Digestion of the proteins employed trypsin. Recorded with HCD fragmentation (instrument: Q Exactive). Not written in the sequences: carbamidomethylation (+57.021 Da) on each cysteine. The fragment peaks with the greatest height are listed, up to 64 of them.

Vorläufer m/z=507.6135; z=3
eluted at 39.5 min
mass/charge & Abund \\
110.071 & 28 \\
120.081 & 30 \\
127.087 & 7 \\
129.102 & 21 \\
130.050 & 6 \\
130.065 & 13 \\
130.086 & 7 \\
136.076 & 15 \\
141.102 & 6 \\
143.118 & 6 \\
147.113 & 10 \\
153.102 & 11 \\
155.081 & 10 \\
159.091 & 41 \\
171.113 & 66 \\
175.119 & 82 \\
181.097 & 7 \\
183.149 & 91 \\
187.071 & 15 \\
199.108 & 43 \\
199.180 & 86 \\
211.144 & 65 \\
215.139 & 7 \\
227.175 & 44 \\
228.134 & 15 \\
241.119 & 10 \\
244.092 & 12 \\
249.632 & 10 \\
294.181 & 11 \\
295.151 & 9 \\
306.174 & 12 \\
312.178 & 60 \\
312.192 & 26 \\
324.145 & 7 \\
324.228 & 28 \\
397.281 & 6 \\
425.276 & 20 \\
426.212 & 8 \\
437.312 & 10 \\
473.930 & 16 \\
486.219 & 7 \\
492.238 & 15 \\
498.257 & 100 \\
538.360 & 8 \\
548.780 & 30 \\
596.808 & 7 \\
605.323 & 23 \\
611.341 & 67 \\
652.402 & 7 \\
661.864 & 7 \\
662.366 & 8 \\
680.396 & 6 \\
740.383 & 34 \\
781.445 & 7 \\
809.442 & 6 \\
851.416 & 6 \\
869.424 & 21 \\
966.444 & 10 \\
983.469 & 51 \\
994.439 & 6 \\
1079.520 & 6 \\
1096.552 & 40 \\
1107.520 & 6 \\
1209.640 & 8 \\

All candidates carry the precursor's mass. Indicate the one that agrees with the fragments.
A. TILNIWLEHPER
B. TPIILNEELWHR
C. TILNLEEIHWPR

B, which is TPIILNEELWHR. b and y ions with a match: 2 for A, 21 for B and 2 for C.

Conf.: 0.99
Interpreted peaks: 498.26 = y3 | 183.15 = internal PI-CO | 199.18 = internal II-CO | 175.12 = y1 | 611.34 = y4 | 171.11 = a2 | 211.14 = internal PI | 312.18 = y2 | 983.47 = y7 | 227.18 = internal II | 199.11 = b2 | 159.09 = imm. W | 1096.55 = y8 | 740.38 = y5 | 548.78 = y8^2 | 324.23 = internal PII | 110.07 = imm. H | 312.19 = b3 | 605.32 = y9^2 | 869.42 = y6 | 425.28 = b4 | 473.93 = y11^3 | 492.24 = y7^2 | 228.13 = internal LN | 244.09 = internal NE | 306.17 = y4^2 | 294.18 = b3-H2O | 966.44 = y7-NH3 | 241.12 = y3-NH3^2 | 437.31 = internal PIIL | 249.63 = y3^2 | 295.15 = y2-NH3 | 1209.64 = b10 | 662.37 = y10^2 M+1 | 426.21 = y6-H2O^2 | 538.36 = b5 | 652.40 = b6 | 781.45 = b7 | 486.22 = internal LNEE | 324.15 = internal WH | 661.86 = y10^2 | 181.10 = b2-H2O | 596.81 = y9-NH3^2 | 851.42 = y6-H2O | 680.40 = internal PIILNE | 397.28 = a4 | 1079.52 = y8-NH3